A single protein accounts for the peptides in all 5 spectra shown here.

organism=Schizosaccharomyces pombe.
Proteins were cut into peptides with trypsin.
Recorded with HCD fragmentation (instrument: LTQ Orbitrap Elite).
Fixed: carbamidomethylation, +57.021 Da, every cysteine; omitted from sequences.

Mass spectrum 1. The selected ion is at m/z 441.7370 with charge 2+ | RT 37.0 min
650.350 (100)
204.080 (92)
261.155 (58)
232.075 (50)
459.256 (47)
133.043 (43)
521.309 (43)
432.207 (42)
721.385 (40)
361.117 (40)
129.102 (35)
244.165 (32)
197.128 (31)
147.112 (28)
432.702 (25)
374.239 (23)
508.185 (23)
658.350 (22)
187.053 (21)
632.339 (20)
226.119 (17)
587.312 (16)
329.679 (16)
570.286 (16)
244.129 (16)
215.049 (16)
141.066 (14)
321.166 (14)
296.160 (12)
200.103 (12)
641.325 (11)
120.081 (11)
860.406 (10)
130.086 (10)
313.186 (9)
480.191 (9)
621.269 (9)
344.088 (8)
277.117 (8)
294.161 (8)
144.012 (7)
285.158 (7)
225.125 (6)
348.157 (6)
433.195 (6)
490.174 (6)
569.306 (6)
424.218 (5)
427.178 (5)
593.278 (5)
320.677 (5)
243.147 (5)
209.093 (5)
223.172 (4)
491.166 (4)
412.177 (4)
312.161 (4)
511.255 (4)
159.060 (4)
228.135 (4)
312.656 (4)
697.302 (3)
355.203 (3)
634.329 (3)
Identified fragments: [(129.10, "y1-H2O"), (130.09, "y1-NH3"), (147.11, "y1"), (197.13, "a2"), (225.13, "b2"), (244.17, "y2"), (285.16, "y5-H2O 2+"), (294.16, "y5 2+"), (296.16, "b3"), (313.19, "internal IAQ"), (320.68, "y6-H2O 2+"), (321.17, "y6-NH3 2+"), (329.68, "y6 2+"), (424.22, "b4"), (459.26, "y4"), (511.26, "b5"), (569.31, "y5-H2O"), (570.29, "y5-NH3"), (587.31, "y5"), (641.33, "y6-NH3"), (658.35, "y6")]
Plausible peptides:
- (-17.03)-QIAQSQPK (confidence 0.99)

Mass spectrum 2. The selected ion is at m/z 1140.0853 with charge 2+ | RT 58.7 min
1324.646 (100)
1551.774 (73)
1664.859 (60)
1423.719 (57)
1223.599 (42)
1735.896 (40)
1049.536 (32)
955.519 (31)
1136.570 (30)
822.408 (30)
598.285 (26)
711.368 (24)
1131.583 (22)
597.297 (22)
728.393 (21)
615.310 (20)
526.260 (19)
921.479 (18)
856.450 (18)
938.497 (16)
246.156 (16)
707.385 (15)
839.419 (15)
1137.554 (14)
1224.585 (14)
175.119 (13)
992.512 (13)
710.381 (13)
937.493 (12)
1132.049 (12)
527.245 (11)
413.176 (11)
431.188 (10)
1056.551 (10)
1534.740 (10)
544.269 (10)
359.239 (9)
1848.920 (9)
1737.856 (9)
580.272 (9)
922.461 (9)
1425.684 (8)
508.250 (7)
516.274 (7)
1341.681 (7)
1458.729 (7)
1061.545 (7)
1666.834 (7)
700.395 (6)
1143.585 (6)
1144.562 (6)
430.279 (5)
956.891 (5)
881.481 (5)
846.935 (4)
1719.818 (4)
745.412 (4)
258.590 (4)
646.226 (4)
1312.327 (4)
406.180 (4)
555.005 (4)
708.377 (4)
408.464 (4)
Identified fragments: [(175.12, "y1"), (246.16, "y2"), (359.24, "y3"), (413.18, "b5-H2O"), (430.28, "y4"), (431.19, "b5"), (516.27, "a6"), (526.26, "b6-H2O"), (527.25, "b6-NH3"), (544.27, "b6"), (597.30, "b7-H2O"), (598.29, "b7-NH3"), (615.31, "b7"), (700.40, "a8"), (707.39, "y6"), (710.38, "b8-H2O"), (711.37, "b8-NH3"), (728.39, "b8"), (822.41, "y7"), (839.42, "b9-NH3"), (856.45, "b9"), (921.48, "y8"), (938.50, "b10-NH3"), (955.52, "b10"), (992.51, "y9"), (1049.54, "y10"), (1136.57, "y11"), (1223.60, "y12"), (1324.65, "y13"), (1423.72, "y14"), (1534.74, "y15-NH3"), (1551.77, "y15"), (1664.86, "y16"), (1735.90, "y17")]
Plausible peptides:
- SAGNTLALQVTSSGAVDYNAIAR (confidence 0.99)

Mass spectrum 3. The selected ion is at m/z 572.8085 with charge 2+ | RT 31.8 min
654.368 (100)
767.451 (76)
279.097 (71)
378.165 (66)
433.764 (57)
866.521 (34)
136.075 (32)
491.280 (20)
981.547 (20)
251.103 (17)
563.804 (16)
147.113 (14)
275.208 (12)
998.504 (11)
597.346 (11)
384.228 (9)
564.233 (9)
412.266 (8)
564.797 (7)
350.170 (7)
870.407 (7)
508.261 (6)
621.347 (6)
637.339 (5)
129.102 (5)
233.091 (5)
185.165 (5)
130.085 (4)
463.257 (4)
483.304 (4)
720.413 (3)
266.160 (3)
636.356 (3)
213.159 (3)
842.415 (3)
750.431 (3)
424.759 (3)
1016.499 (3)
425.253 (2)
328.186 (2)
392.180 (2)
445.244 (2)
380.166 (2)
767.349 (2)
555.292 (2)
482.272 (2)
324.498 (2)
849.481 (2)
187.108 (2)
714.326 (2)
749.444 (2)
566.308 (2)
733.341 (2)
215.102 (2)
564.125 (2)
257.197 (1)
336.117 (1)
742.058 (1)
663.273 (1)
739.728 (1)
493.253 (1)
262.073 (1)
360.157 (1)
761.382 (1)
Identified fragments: [(129.10, "y1-H2O"), (130.09, "y1-NH3"), (136.08, "imm. Y"), (147.11, "y1"), (185.17, "internal VL-CO"), (187.11, "internal DV-CO"), (213.16, "internal VL"), (215.10, "internal DV"), (251.10, "a2"), (257.20, "y2-H2O"), (266.16, "internal HK"), (275.21, "y2"), (279.10, "b2"), (328.19, "internal DVL"), (350.17, "a3"), (360.16, "b3-H2O"), (378.17, "b3"), (380.17, "internal GNAH"), (384.23, "y7 2+"), (412.27, "y3"), (425.25, "y8-NH3 2+"), (433.76, "y8 2+"), (482.27, "y9-H2O 2+"), (483.30, "y4"), (491.28, "y9 2+"), (563.80, "precursor-H2O 2+"), (597.35, "y5"), (637.34, "y6-NH3"), (654.37, "y6"), (750.43, "y7-NH3"), (767.45, "y7"), (842.42, "a8"), (866.52, "y8"), (870.41, "b8"), (981.55, "y9"), (998.50, "b9")]
Plausible peptides:
- YDVLGNAHKK (confidence 0.99)

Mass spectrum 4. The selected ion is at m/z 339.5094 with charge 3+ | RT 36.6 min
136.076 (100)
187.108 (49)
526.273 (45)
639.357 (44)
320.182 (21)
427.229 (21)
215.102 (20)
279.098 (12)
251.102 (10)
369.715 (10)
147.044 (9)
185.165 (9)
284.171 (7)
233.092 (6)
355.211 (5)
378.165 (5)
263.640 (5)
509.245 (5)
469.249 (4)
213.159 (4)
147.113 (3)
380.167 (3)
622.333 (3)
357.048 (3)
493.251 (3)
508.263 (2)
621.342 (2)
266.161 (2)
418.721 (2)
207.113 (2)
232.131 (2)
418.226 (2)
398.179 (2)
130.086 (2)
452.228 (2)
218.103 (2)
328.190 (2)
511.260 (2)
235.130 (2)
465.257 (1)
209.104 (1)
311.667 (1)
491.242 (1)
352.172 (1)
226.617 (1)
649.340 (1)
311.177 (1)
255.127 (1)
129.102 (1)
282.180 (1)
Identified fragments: [(129.10, "y1-H2O"), (130.09, "y1-NH3"), (136.08, "imm. Y"), (147.11, "y1"), (185.17, "internal VL-CO"), (187.11, "internal DV-CO"), (209.10, "internal AH"), (213.16, "internal VL"), (215.10, "internal DV"), (226.62, "y4-NH3 2+"), (235.13, "y4 2+"), (251.10, "a2"), (255.13, "y5-NH3 2+"), (263.64, "y5 2+"), (266.16, "y2-H2O"), (279.10, "b2"), (284.17, "y2"), (311.67, "y6-NH3 2+"), (320.18, "y6 2+"), (355.21, "y3"), (369.72, "y7 2+"), (378.17, "b3"), (380.17, "internal GNAH"), (418.23, "y8-H2O 2+"), (418.72, "y8-NH3 2+"), (427.23, "y8 2+"), (452.23, "y4-NH3"), (469.25, "y4"), (509.25, "y5-NH3"), (526.27, "y5"), (622.33, "y6-NH3"), (639.36, "y6")]
Plausible peptides:
- YDVLGNAHK (confidence 0.99)

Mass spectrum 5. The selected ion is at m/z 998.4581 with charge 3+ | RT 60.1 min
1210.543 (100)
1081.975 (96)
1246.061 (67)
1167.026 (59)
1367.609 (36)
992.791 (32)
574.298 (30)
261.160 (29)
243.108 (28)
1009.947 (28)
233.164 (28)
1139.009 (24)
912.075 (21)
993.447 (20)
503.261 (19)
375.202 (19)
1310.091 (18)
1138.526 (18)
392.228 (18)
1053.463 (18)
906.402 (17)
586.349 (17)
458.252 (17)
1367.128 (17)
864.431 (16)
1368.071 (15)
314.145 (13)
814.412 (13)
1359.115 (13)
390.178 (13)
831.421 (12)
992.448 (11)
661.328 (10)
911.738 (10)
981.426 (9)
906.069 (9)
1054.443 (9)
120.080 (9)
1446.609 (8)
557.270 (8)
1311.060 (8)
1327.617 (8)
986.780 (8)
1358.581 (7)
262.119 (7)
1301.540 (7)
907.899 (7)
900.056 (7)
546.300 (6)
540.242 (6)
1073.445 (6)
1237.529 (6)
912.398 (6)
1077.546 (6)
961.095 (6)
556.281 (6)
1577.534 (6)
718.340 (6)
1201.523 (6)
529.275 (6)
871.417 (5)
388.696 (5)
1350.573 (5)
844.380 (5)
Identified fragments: [(120.08, "imm. F"), (233.16, "a2"), (243.11, "internal NQ"), (261.16, "b2"), (262.12, "internal FN"), (314.15, "internal NQA"), (375.20, "b3"), (390.18, "internal FNQ"), (458.25, "y3"), (503.26, "b4"), (540.24, "internal YNVY"), (546.30, "a5"), (556.28, "b5-H2O"), (557.27, "b5-NH3"), (574.30, "b5"), (586.35, "y4"), (661.33, "b6"), (814.41, "b8-NH3"), (864.43, "y6"), (907.90, "y14 2+"), (911.74, "y24 3+"), (912.08, "y24 3+ isotope"), (981.43, "y15 2+"), (992.45, "precursor-H2O 3+"), (992.79, "precursor-NH3 3+"), (1009.95, "y16 2+"), (1053.46, "y17 2+"), (1077.55, "y8"), (1081.98, "y18 2+"), (1138.53, "y19 2+"), (1167.03, "y20 2+"), (1201.52, "y21-H2O 2+"), (1210.54, "y21 2+"), (1246.06, "y22 2+"), (1310.09, "y23 2+"), (1358.58, "y24-NH3 2+"), (1367.13, "y24 2+")]
Plausible peptides:
- LFNQASGLGSGFQDEDSYNVYDKPWR (confidence 0.99)

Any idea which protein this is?
Pre-mRNA-processing protein 45 (prp45, Q09882).

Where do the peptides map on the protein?
SAGNTLALQVTSSGAVDYNAIAR (86-108), QIAQSQPK (164-171), LFNQASGLGSGFQDEDSYNVYDKPWR (451-476), YDVLGNAHK (509-517), YDVLGNAHKK (509-518).

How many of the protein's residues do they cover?
The peptides include 67 of the 557 residues of the protein (12%).